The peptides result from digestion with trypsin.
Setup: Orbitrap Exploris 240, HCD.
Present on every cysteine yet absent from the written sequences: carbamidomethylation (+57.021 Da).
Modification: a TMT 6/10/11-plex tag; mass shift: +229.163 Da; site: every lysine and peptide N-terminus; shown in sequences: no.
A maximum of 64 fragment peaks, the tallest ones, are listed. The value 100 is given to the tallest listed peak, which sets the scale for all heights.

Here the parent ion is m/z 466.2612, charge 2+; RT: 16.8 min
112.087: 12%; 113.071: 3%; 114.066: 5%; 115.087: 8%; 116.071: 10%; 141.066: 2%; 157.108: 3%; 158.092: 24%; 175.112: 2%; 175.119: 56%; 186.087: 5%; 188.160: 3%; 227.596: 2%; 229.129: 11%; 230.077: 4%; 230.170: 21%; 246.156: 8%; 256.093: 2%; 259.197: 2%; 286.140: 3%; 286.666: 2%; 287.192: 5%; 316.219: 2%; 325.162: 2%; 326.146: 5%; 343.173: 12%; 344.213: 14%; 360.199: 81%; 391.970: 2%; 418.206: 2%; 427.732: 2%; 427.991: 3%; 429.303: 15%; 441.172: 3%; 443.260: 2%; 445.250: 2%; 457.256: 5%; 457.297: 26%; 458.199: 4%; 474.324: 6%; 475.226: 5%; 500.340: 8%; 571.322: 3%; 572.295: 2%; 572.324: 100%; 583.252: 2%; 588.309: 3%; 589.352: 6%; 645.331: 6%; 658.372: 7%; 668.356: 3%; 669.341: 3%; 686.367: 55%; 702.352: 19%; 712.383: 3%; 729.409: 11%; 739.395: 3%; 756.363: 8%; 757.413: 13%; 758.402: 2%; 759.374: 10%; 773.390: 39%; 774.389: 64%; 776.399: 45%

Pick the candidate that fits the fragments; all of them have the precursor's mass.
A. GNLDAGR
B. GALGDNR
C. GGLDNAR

Answer C: GGLDNAR.

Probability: 0.99
Assignments: y1 at 175.12, y2 at 246.16, y3 at 360.20, y4 at 475.23, y5 at 588.31, y6 at 645.33, b1 at 287.19, b2 at 344.21, b3 at 457.30, b4 at 572.32, b5 at 686.37, y1-H2O at 157.11, y1-NH3 at 158.09, y2-NH3 at 229.13, y3-NH3 at 343.17, y4-NH3 at 458.20, b5-H2O at 668.36, b5-NH3 at 669.34, b6-H2O at 739.40, a1 at 259.20, a2 at 316.22, a3 at 429.30, a5 at 658.37, prec-H2O^2 at 457.26, internal-NA at 186.09, internal-DN at 230.08, internal-GLD at 286.14, imm(R-NH3) at 112.09, cleaved tag at 230.17